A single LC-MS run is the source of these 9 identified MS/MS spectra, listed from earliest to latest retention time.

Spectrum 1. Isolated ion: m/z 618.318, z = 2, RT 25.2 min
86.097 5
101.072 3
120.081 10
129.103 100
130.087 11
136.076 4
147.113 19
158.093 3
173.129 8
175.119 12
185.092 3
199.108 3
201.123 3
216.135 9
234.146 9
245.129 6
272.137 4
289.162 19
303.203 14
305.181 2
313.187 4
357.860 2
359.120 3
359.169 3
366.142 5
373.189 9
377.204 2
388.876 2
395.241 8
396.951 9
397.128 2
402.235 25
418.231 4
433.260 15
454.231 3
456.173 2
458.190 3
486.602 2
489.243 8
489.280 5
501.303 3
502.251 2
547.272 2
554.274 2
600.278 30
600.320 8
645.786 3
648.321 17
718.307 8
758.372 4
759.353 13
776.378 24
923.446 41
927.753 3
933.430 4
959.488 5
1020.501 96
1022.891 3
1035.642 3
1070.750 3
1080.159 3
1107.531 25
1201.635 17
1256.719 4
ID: KSPFQTEDGVK
Confidence: confident
Elemental formula: C54H86N14O19
Bond coverage: 9 of 10
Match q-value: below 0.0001
Protein: UDP-N-acetylenolpyruvoylglucosamine reductase (murB, A0A0B7GRS9)
Precursor neutral mass: 1234.621 Da
Residues whose order the peaks leave open: G9-V10
Identified fragments:
y1+: 147.11
y3+: 303.20
y4+: 418.23
y5+: 547.27
y6+: 648.32
y7+: 776.38
y8+: 923.45
y9+: 1020.50
y10+: 1107.53
y10++: 554.27
b2+: 216.14
b3+: 313.19
b8+: 933.43
y1-H2O+: 129.10
y1-NH3+: 130.09
y7-H2O+: 758.37
y7-NH3+: 759.35
b2-NH3+: 199.11
SP internal: 185.09
PF internal: 245.13
PFQ internal: 373.19
PFQTED internal: 718.31
Q immonium: 101.07
F immonium: 120.08

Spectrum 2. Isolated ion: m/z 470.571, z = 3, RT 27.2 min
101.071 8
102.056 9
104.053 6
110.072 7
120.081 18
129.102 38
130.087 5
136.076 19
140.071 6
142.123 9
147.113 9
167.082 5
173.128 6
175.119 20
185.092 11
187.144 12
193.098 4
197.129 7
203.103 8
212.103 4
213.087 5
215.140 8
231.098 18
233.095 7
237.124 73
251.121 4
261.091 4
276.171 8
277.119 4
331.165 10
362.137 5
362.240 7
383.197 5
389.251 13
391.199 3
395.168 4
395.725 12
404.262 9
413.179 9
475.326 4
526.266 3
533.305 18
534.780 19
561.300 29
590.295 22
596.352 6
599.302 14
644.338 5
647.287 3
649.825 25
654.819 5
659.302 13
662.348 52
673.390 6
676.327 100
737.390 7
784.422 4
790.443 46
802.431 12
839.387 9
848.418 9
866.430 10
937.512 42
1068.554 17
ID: QTNSIEDM(+15.99)ISKK
Confidence: probable
Elemental formula: C57H100N16O23S
Bond coverage: 5 of 11
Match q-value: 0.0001
Precursor neutral mass: 1408.691 Da
Residues whose order the peaks leave open: Q1-I5, D7-M8, S10-K11
Identified fragments:
y1+: 147.11
y3+: 362.24
y4+: 475.33
y6+: 737.39
y7+: 866.43
y1-H2O+: 129.10
y1-NH3+: 130.09
y6-CH4SO+: 673.39
y7-CH4SO+: 802.43
y7-H2O+: 848.42
b2-H2O+: 212.10
b2-NH3+: 213.09
b4-H2O+: 413.18
b5-H2O+: 526.27
a1+: 101.07
E immonium: 102.06
M immonium: 104.05
Probable co-eluting peptide: LTEMFKEETKR (3+), giving y1+ 175.12, b2+ 215.14, y3+ 404.26, y4+ 533.31, y5+ 662.35, y6+ 790.44, y7+ 937.51, y8+ 1068.55

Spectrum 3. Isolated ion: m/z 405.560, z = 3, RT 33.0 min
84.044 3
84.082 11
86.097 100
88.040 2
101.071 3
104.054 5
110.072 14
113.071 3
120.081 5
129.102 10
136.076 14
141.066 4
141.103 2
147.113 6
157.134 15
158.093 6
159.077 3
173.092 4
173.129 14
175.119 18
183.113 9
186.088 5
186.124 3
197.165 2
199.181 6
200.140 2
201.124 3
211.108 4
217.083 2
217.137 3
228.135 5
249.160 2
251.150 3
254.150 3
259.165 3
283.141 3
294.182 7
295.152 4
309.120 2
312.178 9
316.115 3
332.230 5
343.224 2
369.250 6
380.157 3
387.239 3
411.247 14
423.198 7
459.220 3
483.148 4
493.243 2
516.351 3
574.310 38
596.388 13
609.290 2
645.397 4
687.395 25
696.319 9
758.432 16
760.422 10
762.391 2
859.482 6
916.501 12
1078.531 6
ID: SIDWVPRSVR
Confidence: probable
Elemental formula: C54H87N17O15
Bond coverage: 3 of 9
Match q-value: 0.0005
Precursor neutral mass: 1213.658 Da
Residues whose order the peaks leave open: S1-I2, D3-P6, R7-V9
Identified fragments:
y1+: 175.12
y4++: 259.17
b2+: 201.12
y1-NH3+: 158.09
b2-H2O+: 183.11
a2+: 173.13
L/I immonium: 86.10
D immonium: 88.04

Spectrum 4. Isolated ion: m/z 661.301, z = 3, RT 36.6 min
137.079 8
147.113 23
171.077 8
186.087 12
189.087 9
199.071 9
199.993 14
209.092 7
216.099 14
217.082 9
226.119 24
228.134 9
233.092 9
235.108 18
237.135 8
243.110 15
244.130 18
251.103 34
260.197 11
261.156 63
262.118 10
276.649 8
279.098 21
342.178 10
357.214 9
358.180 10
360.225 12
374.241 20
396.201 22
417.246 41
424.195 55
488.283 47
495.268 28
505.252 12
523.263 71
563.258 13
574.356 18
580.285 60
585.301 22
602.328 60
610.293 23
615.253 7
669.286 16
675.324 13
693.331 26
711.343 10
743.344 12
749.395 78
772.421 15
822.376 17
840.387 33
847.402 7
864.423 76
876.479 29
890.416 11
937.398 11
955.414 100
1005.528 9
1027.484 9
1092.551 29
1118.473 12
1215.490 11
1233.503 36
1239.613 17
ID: GGTAHVSTEDYDFNAGVNK
Confidence: confident
Elemental formula: C84H124N24O32
Bond coverage: 15 of 18
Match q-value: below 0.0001
Precursor neutral mass: 1980.881 Da
Residues whose order the peaks leave open: G1-T3, A4-H5
Identified fragments:
y1+: 147.11
y2+: 261.16
y3+: 360.23
y4+: 417.25
y5+: 488.28
y6+: 602.33
y7+: 749.40
y8+: 864.42
y9+: 1027.48
b3+: 216.10
b5+: 424.20
b6+: 523.26
b7+: 610.29
b8+: 711.34
b9+: 840.39
b10+: 955.41
b11+: 1118.47
b12+: 1233.50
y2-NH3+: 244.13
y6-NH3+: 585.30
y8-NH3+: 847.40
b6-H2O+: 505.25
b8-H2O+: 693.33
b9-H2O+: 822.38
b10-H2O+: 937.40
b12-H2O+: 1215.49
a5+: 396.20
a6+: 495.27
ST-H2O internal: 171.08
NA internal: 186.09
ST internal: 189.09
AGV internal: 228.13
HV internal: 237.14
NAG internal: 243.11
DY-CO internal: 251.10
FN internal: 262.12
DY internal: 279.10
NAGV internal: 342.18

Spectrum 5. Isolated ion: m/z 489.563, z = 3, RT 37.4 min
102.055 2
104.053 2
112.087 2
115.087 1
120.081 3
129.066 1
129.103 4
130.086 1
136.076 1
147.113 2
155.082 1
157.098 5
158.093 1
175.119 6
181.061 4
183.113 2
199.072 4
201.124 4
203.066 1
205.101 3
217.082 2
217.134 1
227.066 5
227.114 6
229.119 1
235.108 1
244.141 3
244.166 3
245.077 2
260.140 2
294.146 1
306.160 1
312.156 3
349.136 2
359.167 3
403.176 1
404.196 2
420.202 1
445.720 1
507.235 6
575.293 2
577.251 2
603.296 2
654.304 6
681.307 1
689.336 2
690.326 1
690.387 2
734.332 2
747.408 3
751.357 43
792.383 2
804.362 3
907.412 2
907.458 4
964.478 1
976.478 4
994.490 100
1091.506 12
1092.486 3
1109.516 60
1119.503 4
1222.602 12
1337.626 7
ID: EDIDSRPFSNMR
Confidence: confident
Elemental formula: C60H95N19O22S
Bond coverage: 11 of 11
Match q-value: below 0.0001
Protein: SufB/sufD domain protein (TPHV1_210043, A0A0B7GXW3)
Precursor neutral mass: 1465.667 Da
Residues whose order the peaks leave open: none
Identified fragments:
y1+: 175.12
y2+: 306.16
y3+: 420.20
y4+: 507.24
y5+: 654.30
y6+: 751.36
y7+: 907.46
y8+: 994.49
y9+: 1109.52
y10+: 1222.60
y11+: 1337.63
b2+: 245.08
y1-NH3+: 158.09
y3-NH3+: 403.18
y6-NH3+: 734.33
y7-NH3++: 445.72
y8-H2O+: 976.48
y9-H2O+: 1091.51
y9-NH3+: 1092.49
y10-NH3++: 603.30
b2-H2O+: 227.07
a1+: 102.06
a2+: 217.08
DI-CO internal: 201.12
DS internal: 203.07
DI internal: 229.12
FS internal: 235.11
SR internal: 244.14
DSR internal: 359.17
M immonium: 104.05
R-NH3 immonium: 112.09
F immonium: 120.08

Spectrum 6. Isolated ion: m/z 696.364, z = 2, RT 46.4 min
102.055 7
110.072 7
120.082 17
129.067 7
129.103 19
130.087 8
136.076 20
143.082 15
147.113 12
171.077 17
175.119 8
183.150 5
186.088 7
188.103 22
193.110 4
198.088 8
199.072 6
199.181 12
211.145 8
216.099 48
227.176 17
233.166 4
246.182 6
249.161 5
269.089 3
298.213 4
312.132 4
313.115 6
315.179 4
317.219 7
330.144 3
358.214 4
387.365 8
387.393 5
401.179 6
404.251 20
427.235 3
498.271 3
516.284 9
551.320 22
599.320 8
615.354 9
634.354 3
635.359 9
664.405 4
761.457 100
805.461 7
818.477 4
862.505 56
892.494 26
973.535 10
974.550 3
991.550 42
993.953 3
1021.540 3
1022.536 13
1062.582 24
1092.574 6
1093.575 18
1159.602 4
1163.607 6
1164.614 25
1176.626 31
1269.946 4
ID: NTNAETPLFSAVK
Confidence: confident
Elemental formula: C61H98N16O21
Bond coverage: 11 of 12
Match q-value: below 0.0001
Precursor neutral mass: 1390.713 Da
Residues whose order the peaks leave open: N1-T2
Identified fragments:
y1+: 147.11
y2+: 246.18
y3+: 317.22
y4+: 404.25
y5+: 551.32
y6+: 664.41
y7+: 761.46
y8+: 862.51
y9+: 991.55
y10+: 1062.58
y11+: 1176.63
b2+: 216.10
b3+: 330.14
b4+: 401.18
y1-H2O+: 129.10
y1-NH3+: 130.09
y9-H2O+: 973.54
y11-NH3+: 1159.60
b2-H2O+: 198.09
b2-NH3+: 199.07
b3-H2O+: 312.13
b3-NH3+: 313.12
a2+: 188.10
PL-CO internal: 183.15
NA internal: 186.09
PL internal: 211.15
PLF internal: 358.21
PLFSA internal: 516.28
PLFSAV internal: 615.35
E immonium: 102.06
F immonium: 120.08

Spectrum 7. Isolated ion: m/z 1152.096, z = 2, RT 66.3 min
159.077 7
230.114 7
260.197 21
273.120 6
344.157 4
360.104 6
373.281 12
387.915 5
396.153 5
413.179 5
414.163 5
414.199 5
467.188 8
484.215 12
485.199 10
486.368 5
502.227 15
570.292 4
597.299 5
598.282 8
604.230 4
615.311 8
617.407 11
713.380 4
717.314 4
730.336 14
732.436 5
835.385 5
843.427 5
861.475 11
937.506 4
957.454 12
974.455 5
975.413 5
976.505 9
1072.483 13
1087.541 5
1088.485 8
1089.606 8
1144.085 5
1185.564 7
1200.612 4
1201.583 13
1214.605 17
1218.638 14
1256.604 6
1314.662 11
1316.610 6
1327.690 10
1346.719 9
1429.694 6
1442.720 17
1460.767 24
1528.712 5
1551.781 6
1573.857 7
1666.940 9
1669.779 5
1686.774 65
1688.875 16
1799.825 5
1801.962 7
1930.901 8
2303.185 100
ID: SAASNALDINKELDEDMLIIK
Confidence: confident
Elemental formula: C98H167N25O36S
Bond coverage: 16 of 20
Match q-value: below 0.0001
Protein: Large ribosomal subunit protein uL22 (rplV, A0A0B7H2S4)
Precursor neutral mass: 2302.177 Da
Residues whose order the peaks leave open: S1-A2, S4-A6, I20-K21
Identified fragments:
y2+: 260.20
y3+: 373.28
y4+: 486.37
y5+: 617.41
y6+: 732.44
y7+: 861.48
y8+: 976.51
y10+: 1218.64
y11+: 1346.72
y12+: 1460.77
y13+: 1573.86
y14+: 1688.88
y15+: 1801.96
b2+: 159.08
b3+: 230.11
b6+: 502.23
b7+: 615.31
b8+: 730.34
b9+: 843.43
b10+: 957.45
b12+: 1214.61
b13+: 1327.69
b14+: 1442.72
b16+: 1686.77
b18+: 1930.90
y10-H2O+: 1200.61
b5-H2O+: 413.18
b5-NH3+: 414.16
b6-H2O+: 484.22
b6-NH3+: 485.20
b7-H2O+: 597.30
b7-NH3+: 598.28
b16-NH3+: 1669.78
b16-NH3++: 835.39
b17-H2O+: 1799.83
parent+: 2303.19
ASN internal: 273.12
AASN internal: 344.16
DED internal: 360.10
NALD internal: 414.20

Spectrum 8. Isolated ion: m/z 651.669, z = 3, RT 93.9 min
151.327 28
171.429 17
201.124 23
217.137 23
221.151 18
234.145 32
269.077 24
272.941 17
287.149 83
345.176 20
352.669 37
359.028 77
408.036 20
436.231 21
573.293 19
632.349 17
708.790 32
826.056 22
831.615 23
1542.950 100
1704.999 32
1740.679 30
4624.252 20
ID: HNALHMFLEEVLGVESK
Confidence: probable
Elemental formula: C87H137N23O26S
Bond coverage: 4 of 16
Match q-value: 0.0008
Precursor neutral mass: 1951.985 Da
Residues whose order the peaks leave open: H1-L4, F7-E15, S16-K17
Identified fragments:
y2+: 234.15
b4+: 436.23
b5+: 573.29
b5++: 287.15
b6++: 352.67
y3-H2O+: 345.18

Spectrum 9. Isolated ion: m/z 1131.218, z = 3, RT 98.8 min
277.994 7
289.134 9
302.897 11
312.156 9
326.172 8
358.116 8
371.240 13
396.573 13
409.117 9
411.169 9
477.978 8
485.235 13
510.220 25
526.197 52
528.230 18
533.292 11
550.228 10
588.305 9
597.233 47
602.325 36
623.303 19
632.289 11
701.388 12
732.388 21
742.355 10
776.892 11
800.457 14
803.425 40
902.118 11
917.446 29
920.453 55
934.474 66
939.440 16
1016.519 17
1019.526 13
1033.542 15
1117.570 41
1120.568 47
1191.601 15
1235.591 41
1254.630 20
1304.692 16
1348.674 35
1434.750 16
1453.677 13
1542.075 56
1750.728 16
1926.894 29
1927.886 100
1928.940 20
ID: VDYPLIVAGTNDTNLFYM(+15.99)IDSVMAAQGDTLK
Confidence: probable
Elemental formula: C150H235N35O50S2
Bond coverage: 11 of 30
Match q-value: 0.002
Precursor neutral mass: 3390.632 Da
Residues whose order the peaks leave open: V1-L5, A8-M18, A25-Q26, G27-K31
Identified fragments:
y5+: 533.29
y7+: 732.39
y8+: 803.43
y9+: 934.47
y10+: 1033.54
y11+: 1120.57
y12+: 1235.59
y13+: 1348.67
b5+: 588.31
b6+: 701.39
b7+: 800.46
y9-NH3+: 917.45
y10-NH3+: 1016.52

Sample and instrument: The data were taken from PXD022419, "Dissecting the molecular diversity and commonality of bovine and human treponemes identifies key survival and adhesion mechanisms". Sample conditions: organism: Treponema phagedenis; material: cell pellet. The sample was digested using trypsin. Instrument: Q Exactive.